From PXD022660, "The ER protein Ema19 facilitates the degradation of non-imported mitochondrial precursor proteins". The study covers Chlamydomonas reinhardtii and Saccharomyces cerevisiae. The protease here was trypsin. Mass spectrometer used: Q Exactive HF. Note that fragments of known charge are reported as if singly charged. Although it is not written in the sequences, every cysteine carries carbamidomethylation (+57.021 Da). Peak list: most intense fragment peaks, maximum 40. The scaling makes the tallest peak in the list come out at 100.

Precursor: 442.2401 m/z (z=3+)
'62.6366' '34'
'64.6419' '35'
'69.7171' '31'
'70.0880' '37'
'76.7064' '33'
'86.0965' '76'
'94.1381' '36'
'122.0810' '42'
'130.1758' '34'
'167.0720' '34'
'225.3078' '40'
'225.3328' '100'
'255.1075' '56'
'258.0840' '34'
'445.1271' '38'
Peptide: STSGFSPRVKMK
ID confidence: weak, 60%
Other possibilities: something else (weak, 40%)
Peak annotations: no ion series assigned